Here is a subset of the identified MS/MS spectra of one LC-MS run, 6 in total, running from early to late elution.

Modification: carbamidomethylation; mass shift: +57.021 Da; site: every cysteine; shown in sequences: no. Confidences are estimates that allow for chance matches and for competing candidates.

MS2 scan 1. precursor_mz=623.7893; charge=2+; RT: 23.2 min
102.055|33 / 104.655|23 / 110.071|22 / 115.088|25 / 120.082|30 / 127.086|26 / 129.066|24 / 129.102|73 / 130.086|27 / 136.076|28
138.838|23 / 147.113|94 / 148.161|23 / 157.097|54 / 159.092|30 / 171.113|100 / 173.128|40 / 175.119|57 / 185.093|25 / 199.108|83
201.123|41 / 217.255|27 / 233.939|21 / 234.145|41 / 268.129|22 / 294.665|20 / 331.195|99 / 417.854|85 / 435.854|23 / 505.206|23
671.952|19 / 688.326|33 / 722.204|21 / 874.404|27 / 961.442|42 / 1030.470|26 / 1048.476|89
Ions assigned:
y1	147.113
y2	234.145
y3	331.195
y6	688.326
y7	874.404
y8	961.442
y9	1048.476
b2	199.108
y1-H2O	129.102
y1-NH3	130.086
y9-H2O	1030.470
b3-H2O	268.129
a2	171.113
int(PS-CO)	157.097
int(PS)	185.093
imm E	102.055
imm W	159.092
Best hit: TPSSWNENPSK
Estimated confidence: 0.99
Modified residues: none | Monoisotopic mass: 1245.5626 Da | Neutral mass: 1245.564 Da

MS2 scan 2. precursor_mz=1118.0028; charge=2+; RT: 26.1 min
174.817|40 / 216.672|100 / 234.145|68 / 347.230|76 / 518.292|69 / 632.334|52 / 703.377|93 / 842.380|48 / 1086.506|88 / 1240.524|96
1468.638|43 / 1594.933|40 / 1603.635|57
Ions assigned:
y2	234.145
y3	347.230
y5	518.292
y6	632.334
y7	703.377
b7	842.380
b14	1603.635
b11-CH4SO	1240.524
b13-CH4SO	1468.638
Best hit: QAQQDRDEM(+15.99)ADEVANGNLSK
Estimated confidence: 0.90
Modified residues: oxidation on M9 | Monoisotopic mass: 2233.9870 Da | Neutral mass: 2233.991 Da

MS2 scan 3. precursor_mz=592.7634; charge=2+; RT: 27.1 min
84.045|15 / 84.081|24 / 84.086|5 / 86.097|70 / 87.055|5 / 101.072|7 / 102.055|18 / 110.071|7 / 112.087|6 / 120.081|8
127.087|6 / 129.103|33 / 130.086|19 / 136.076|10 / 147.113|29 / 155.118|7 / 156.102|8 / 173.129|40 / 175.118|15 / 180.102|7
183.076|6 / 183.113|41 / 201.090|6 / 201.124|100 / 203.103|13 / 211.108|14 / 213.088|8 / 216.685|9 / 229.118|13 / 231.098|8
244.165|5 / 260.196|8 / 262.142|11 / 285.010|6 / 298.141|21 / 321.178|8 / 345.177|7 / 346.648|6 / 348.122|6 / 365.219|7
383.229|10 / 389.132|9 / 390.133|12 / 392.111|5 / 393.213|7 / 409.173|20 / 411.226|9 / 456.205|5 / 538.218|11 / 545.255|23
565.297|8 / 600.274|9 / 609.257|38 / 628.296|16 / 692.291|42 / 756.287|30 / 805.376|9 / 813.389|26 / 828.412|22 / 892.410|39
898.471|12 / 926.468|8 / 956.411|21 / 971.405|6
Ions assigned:
y1	147.113
y2	262.142
y3	409.173
y4	538.218
y5	609.257
y6	756.287
y8	956.411
b2	229.118
y1-H2O	129.103
y1-NH3	130.086
y3-CH4SO	345.177
y5-CH4SO	545.255
y6-CH4SO	692.291
y7-CH4SO	805.376
y8-CH4SO	892.410
b2-H2O	211.108
b3-H2O	298.141
b4-H2O	411.226
a1	102.055
a2	201.124
int(M(+15.99)AE)	348.122
int(EM(+15.99)D)	392.111
imm E-H2O	84.045
imm K-NH3	84.081
imm L/I	86.097
Best hit: EVSLM(+15.99)AEM(+15.99)DK
Estimated confidence: 0.99
Modified residues: oxidation on M5 and oxidation on M8 | Monoisotopic mass: 1183.5101 Da | Neutral mass: 1183.512 Da

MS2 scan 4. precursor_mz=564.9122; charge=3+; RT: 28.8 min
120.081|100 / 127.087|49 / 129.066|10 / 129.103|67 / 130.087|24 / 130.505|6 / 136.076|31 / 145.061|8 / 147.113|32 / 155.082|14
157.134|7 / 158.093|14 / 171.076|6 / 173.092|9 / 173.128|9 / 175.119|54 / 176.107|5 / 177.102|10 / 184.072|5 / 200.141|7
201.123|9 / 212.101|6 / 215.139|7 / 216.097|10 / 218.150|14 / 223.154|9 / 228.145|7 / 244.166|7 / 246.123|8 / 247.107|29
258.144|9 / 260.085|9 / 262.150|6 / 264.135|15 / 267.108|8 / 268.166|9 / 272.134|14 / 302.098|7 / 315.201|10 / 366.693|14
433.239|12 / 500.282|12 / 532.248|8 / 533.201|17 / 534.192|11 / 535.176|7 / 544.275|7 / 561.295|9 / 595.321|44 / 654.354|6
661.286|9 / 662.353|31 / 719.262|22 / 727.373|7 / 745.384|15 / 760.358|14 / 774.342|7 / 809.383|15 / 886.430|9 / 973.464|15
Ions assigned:
y1	147.113
y2	218.150
y4	433.239
y5	561.295
y6	662.353
y7	809.383
y1-H2O	129.103
y1-NH3	130.087
y2-H2O	200.141
y2-NH3	201.123
y5-NH3	544.275
y7-CH4SO	745.384
b5-H2O	533.201
b5-NH3	534.192
b7-H2O	719.262
a2	264.135
int(SGD)	260.085
int(GDE)	302.098
imm F	120.081
imm Y	136.076
Best hit: QYSGDEGFM(+15.99)TQNTAK
Estimated confidence: 0.90
Modified residues: oxidation on M9 | Monoisotopic mass: 1691.7097 Da | Neutral mass: 1691.715 Da
Probably co-isolated: LGSLVENNER [z=2] - y1 175.119, b3 258.144, y4 532.248, y5 661.286, y6 760.358

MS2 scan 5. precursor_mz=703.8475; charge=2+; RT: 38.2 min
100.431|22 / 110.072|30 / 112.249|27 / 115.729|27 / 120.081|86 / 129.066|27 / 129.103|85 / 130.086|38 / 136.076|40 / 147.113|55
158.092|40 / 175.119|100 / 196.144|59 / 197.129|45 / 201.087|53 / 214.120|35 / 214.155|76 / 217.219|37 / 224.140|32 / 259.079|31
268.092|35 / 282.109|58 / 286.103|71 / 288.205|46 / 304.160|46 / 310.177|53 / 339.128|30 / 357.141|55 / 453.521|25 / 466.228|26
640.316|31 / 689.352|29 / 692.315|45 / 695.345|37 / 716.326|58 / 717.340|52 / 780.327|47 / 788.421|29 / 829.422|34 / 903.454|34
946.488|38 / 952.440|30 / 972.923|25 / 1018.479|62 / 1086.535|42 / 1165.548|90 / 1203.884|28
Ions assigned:
y1	175.119
y2	304.160
y5	689.352
y6	788.421
y7	903.454
y8	1018.479
y9	1165.548
y1-NH3	158.092
b2-H2O	224.140
a2	214.155
parent-NH3^2+	695.345
imm F	120.081
Best hit: QLFDDVQKEER
Estimated confidence: 0.99
Modified residues: none | Monoisotopic mass: 1405.6838 Da | Neutral mass: 1405.680 Da

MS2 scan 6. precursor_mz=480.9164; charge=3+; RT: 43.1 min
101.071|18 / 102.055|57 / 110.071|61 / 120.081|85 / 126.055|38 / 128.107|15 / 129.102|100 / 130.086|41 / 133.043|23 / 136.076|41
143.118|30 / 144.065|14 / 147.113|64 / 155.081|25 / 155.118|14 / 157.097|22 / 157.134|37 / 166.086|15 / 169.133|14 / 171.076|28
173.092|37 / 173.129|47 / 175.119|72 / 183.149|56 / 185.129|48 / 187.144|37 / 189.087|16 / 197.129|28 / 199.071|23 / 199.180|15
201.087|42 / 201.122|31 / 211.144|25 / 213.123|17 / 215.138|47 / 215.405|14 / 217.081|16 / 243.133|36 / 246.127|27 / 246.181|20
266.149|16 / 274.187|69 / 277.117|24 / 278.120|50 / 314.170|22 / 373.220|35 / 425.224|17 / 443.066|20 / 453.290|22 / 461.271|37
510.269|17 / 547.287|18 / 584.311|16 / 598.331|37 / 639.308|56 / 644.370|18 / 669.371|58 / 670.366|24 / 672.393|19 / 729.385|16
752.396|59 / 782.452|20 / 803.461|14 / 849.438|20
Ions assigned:
y1	147.113
y2	246.181
y4	461.271
y5	598.331
y6	669.371
y7	782.452
b2	217.081
y1-H2O	129.102
y1-NH3	130.086
y10-H2O^2+	547.287
b2-H2O	199.071
b12-NH3^2+	639.308
a1	102.055
a2	189.087
int(LEA)	314.170
imm Q	101.071
imm H	110.071
Best hit: ESLEAEIAHSQVK
Estimated confidence: 0.99
Modified residues: none | Monoisotopic mass: 1439.7256 Da | Neutral mass: 1439.727 Da

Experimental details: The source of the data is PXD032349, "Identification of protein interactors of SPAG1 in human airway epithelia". The sample comes from Homo sapiens. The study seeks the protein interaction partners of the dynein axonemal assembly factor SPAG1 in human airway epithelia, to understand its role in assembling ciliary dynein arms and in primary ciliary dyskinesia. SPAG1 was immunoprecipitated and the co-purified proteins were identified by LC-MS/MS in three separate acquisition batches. Protein cleavage by trypsin. Mass spectrometer: Q Exactive HF. Fragmentation method: HCD.